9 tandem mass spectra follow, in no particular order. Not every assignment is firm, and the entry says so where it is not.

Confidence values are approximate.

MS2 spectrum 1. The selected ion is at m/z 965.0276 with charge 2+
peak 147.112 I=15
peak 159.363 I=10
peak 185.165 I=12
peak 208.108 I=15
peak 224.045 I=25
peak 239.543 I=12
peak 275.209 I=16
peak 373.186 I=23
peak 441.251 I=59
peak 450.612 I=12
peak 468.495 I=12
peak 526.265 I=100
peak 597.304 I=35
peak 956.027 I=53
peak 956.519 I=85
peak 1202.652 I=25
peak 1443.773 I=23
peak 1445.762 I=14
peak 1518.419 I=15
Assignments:
m/z 147.112: y1
m/z 275.209: y2
m/z 1202.652: y9
m/z 1443.773: y12
m/z 373.186: b3
m/z 208.108: b2-H2O
m/z 526.265: b5-NH3
m/z 597.304: b6-NH3
m/z 956.027: precursor-H2O^2
m/z 956.519: precursor-NH3^2
Sequence: QPFLGALEWIQEEIKK
Certainty: 90%
Modifications: none
Formula: C91H141N21O25
Theoretical neutral mass: 1928.0407 Da

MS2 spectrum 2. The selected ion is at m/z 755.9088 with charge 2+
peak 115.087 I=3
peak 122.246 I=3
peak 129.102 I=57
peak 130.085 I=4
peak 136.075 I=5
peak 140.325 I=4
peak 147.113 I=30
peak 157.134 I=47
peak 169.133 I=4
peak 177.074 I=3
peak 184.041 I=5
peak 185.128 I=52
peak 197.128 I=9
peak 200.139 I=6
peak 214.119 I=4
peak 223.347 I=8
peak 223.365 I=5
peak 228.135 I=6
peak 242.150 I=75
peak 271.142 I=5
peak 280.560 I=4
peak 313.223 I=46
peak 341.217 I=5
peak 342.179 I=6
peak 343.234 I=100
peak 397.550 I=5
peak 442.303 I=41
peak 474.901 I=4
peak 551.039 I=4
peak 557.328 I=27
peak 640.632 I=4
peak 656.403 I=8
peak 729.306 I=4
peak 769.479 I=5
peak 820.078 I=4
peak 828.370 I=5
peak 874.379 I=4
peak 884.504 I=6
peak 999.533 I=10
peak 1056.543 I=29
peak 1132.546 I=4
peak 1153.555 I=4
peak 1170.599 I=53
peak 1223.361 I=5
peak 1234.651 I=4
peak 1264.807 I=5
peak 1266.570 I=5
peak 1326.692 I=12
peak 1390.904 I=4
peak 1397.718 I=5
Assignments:
m/z 147.113: y1
m/z 343.234: y3
m/z 442.303: y4
m/z 557.328: y5
m/z 656.403: y6
m/z 769.479: y7
m/z 884.504: y8
m/z 999.533: y9
m/z 1056.543: y10
m/z 1170.599: y11
m/z 1326.692: y13
m/z 1397.718: y14
m/z 185.128: b2
m/z 242.150: b3
m/z 341.217: b4
m/z 129.102: y1-H2O
m/z 130.085: y1-NH3
m/z 1153.555: y11-NH3
m/z 157.134: a2
m/z 313.223: a4
m/z 169.133: internal-VP-CO
m/z 197.128: internal-VP
m/z 214.119: internal-VN
m/z 228.135: internal-AGV
m/z 271.142: internal-GVN
m/z 342.179: internal-AGVN
Sequence: IAGVNGDDLVDVPVK
Certainty: 99%
Modifications: none
Formula: C66H111N17O23
Theoretical neutral mass: 1509.8039 Da

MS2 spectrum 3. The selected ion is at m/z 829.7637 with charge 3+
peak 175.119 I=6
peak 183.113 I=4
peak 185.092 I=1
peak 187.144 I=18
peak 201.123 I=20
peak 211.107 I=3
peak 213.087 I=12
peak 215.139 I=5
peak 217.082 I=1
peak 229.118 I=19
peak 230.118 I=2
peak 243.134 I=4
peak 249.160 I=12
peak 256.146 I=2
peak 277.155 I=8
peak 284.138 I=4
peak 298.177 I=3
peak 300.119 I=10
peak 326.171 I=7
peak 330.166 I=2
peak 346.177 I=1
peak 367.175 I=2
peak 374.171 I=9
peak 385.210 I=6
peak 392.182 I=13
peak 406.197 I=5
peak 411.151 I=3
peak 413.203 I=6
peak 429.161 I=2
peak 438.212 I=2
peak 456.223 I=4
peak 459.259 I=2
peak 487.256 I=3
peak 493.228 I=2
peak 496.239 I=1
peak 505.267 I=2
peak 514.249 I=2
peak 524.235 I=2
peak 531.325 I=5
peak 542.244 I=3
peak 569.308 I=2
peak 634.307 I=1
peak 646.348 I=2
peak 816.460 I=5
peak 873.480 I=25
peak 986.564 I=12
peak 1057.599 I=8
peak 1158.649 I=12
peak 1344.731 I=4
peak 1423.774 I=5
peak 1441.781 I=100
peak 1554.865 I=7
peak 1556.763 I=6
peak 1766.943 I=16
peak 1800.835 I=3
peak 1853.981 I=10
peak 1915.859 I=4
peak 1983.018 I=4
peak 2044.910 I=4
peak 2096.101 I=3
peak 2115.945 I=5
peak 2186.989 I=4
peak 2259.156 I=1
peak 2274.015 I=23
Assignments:
m/z 175.119: y1
m/z 531.325: y4
m/z 646.348: y5
m/z 816.460: y7
m/z 873.480: y8
m/z 986.564: y9
m/z 1057.599: y10
m/z 1158.649: y11
m/z 1344.731: y12
m/z 1441.781: y13
m/z 1554.865: y14
m/z 1766.943: y16
m/z 1853.981: y17
m/z 1983.018: y18
m/z 2096.101: y19
m/z 2259.156: y20
m/z 229.118: b2
m/z 392.182: b3
m/z 505.267: b4
m/z 634.307: b5
m/z 1423.774: y13-H2O
m/z 211.107: b2-H2O
m/z 374.171: b3-H2O
m/z 487.256: b4-H2O
m/z 201.123: a2
m/z 185.092: internal-SP
m/z 213.087: internal-PD
m/z 215.139: internal-LE-CO
m/z 217.082: internal-ES
m/z 243.134: internal-LE
m/z 249.160: internal-YL-CO
m/z 256.146: internal-PW-CO
m/z 277.155: internal-YL
m/z 284.138: internal-PW
m/z 300.119: internal-SPD
m/z 326.171: internal-PDI
m/z 330.166: internal-LES
m/z 406.197: internal-YLE
m/z 413.203: internal-SPDI
m/z 429.161: internal-ESPD
m/z 456.223: internal-PWTA
m/z 493.228: internal-YLES
m/z 569.308: internal-PWTAI
Sequence: EVYLESPDIPWTAIGGLDEVKR
Certainty: 99%
Modifications: none
Formula: C113H175N27O36
Theoretical neutral mass: 2486.2693 Da

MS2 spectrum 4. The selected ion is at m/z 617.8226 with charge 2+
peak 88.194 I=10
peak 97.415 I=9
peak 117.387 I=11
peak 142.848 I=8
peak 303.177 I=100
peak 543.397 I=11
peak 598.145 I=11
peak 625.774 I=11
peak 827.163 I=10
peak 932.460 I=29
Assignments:
m/z 303.177: y2
m/z 932.460: b8
Sequence: FRSPVVMDQR
Certainty: 60%

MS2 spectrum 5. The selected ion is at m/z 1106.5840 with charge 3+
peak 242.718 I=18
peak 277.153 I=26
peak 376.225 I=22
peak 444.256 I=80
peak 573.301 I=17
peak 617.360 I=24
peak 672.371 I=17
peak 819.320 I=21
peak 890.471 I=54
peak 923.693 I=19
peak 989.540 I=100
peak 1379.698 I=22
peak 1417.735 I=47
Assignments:
m/z 444.256: y4
m/z 573.301: y5
m/z 672.371: y6
m/z 890.471: y8
m/z 989.540: y9
m/z 1417.735: y14
m/z 376.225: b3
m/z 617.360: b6
m/z 277.153: internal-LY
Sequence: VLYLGASTGTTVSHVSDIVGNSGIVFAVEPATR
Certainty: 90%
Modifications: none
Formula: C147H237N39O48
Theoretical neutral mass: 3316.7303 Da

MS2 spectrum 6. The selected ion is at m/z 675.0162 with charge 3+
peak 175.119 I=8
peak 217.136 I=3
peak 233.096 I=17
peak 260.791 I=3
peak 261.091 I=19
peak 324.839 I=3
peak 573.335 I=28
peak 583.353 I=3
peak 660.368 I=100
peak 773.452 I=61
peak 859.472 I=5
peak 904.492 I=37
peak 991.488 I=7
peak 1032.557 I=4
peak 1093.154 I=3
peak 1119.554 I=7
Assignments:
m/z 175.119: y1
m/z 573.335: y5
m/z 660.368: y6
m/z 773.452: y7
m/z 904.492: y8
m/z 1032.557: y9
m/z 261.091: b2
m/z 991.488: b9
m/z 1119.554: b10
m/z 233.096: a2
Sequence: MEFKVGDLAQMLSGEVLR
Certainty: 90%
Modifications: none
Formula: C88H147N23O27S2
Theoretical neutral mass: 2022.0278 Da

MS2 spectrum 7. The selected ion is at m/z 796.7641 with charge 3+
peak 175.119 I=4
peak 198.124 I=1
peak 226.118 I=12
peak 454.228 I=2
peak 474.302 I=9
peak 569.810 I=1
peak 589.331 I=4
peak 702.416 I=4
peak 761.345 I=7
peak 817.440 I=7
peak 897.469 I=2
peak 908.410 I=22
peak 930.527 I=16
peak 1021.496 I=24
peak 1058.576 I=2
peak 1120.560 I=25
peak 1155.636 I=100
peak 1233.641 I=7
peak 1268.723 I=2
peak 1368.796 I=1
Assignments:
m/z 175.119: y1
m/z 474.302: y4
m/z 589.331: y5
m/z 702.416: y6
m/z 817.440: y7
m/z 930.527: y8
m/z 1058.576: y9
m/z 1155.636: y10
m/z 1268.723: y11
m/z 761.345: b8
m/z 908.410: b9
m/z 1021.496: b10
m/z 1120.560: b11
m/z 1233.641: b12
m/z 569.810: y10-NH3^2
m/z 226.118: b2-H2O
m/z 454.228: internal-PQLD
Sequence: KDGSSNTAFIVIPQLDIDTVVR
Certainty: 99%
Modifications: none
Formula: C105H174N28O35
Theoretical neutral mass: 2387.2696 Da

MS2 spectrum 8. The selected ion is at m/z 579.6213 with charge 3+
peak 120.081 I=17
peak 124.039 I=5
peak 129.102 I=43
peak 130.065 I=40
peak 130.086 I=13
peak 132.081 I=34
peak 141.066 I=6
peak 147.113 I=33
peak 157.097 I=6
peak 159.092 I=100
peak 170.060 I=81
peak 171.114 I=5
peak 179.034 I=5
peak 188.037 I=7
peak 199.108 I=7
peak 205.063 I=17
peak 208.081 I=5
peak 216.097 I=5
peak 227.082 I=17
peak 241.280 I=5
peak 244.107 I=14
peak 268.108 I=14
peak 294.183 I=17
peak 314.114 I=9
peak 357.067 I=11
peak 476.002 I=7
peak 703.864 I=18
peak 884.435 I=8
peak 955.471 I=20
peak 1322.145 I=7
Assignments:
m/z 147.113: y1
m/z 294.183: y2
m/z 703.864: y12^2
m/z 244.107: b2
m/z 129.102: y1-H2O
m/z 130.086: y1-NH3
m/z 120.081: immonium F
m/z 159.092: immonium W
Sequence: WGSPTGEQETKELFK
Certainty: 90%
Modifications: none
Formula: C78H117N19O26
Theoretical neutral mass: 1735.8417 Da

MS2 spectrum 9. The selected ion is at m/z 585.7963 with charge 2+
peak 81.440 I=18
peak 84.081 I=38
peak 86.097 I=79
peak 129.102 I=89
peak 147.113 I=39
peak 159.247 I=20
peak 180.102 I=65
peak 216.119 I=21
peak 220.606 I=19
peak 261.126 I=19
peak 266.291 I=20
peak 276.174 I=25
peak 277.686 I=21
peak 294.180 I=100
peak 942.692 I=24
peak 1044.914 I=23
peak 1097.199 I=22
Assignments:
m/z 147.113: y1
m/z 294.180: y2
m/z 261.126: b2
m/z 129.102: y1-H2O
m/z 84.081: immonium K-NH3
m/z 86.097: immonium L/I
Sequence: LM(ox)EKPFDFK
Certainty: 90%
Modifications: oxidation on M2
Formula: C55H83N11O15S
Theoretical neutral mass: 1169.5791 Da

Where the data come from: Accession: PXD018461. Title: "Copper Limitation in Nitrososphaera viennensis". Derived from Nitrososphaera viennensis EN76. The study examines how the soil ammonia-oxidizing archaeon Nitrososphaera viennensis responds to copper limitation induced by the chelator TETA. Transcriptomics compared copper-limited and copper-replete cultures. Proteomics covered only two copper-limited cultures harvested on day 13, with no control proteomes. The digestion used trypsin. Which instrument? Q Exactive Plus. These are deconvoluted peaks, so an ion of higher charge, the precursor included, can appear at its 1+ m/z.